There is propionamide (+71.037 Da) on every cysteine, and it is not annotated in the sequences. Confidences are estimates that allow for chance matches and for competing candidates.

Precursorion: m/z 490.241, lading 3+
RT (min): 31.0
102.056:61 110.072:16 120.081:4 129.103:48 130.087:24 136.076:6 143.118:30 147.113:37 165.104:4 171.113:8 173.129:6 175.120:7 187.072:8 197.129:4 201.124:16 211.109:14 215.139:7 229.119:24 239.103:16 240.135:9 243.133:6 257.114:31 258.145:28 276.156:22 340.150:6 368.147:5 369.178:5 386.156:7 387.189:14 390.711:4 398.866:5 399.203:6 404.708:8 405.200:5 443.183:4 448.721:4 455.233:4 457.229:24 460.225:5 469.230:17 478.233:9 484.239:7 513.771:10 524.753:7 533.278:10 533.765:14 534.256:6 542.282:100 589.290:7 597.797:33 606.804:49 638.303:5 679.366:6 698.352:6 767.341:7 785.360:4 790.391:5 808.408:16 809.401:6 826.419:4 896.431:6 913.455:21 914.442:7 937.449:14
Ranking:
#1 (fo)-DLEGLSQRHEEK | 0.85
Chemical formula: C60H97N19O24
Monoisotopic mass: 1467.6954 Da
Cleavages seen: 8 of 11
Protein match: Myosin-9 (MYH9, P35579)
Residues: 1393-1404
Protein's organism: Homo sapiens
Measured neutral mass: 1467.701 Da
Order taken from the database: D1-L2, Q7-H9
Ions assigned: [(102.06, "Imm-E"), (110.07, "Imm-H"), (129.10, "y1-H2O"), (130.09, "y1-NH3"), (143.12, "int GL-CO"), (147.11, "y1"), (171.11, "int GL"), (173.13, "int LS-CO"), (187.07, "int EG"), (201.12, "int LS"), (215.14, "int LE-CO"), (229.12, "a2"), (239.10, "b2-H2O"), (243.13, "int LE"), (257.11, "b2"), (258.15, "y2-H2O"), (276.16, "y2"), (368.15, "b3-H2O"), (386.16, "b3"), (387.19, "y3-H2O"), (404.71, "y6-H2O++"), (405.20, "y3"), (443.18, "b4"), (448.72, "y7-NH3++"), (457.23, "y7++"), (484.24, "prec-H2O+++"), (513.77, "y8++"), (533.28, "y9-H2O++"), (533.77, "y9-NH3++"), (542.28, "y9++"), (597.80, "y10-H2O++"), (606.80, "y10++"), (808.41, "y6-H2O"), (826.42, "y6"), (896.43, "y7-NH3"), (913.46, "y7")]

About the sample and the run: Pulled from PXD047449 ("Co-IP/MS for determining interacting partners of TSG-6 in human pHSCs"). The biological source of the sample is Homo sapiens. Sample details: material: primary hepatic stellate cells; treatment: vehicle (PBS); time: 1 h; extract: anti-His tag co-immunoprecipitation. Cleaved with trypsin. Fragmentation was carried out by HCD, with Orbitrap Fusion as the instrument.